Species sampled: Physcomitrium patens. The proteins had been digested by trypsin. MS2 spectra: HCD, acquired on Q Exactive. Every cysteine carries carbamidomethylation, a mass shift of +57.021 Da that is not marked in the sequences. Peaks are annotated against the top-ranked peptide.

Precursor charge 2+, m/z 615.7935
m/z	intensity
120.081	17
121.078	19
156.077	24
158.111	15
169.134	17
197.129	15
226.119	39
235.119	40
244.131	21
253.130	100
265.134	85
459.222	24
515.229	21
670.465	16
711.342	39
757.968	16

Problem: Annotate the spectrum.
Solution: 156.077: y1 +H, 253.130: y2 +P, 515.229: y4 +FD, 711.342: y6 +PV, 244.131: b3 +GSV, 235.119: y2-H2O, 226.119: b3-H2O, 169.134: internal PV-CO, 197.129: internal PV, 459.222: internal PVFD, 120.081: Imm-F

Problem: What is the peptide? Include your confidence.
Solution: GSVEFPVFDPH
Match confidence: firm

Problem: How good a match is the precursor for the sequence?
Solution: The calculated m/z comes out at 615.7931, for an error of +0.6 ppm.

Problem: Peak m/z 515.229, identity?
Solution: It is y4 at m/z 515.229: the last 4 residues (FDPH), charge 1+.

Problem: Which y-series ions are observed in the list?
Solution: y1, y2, y4 and y6.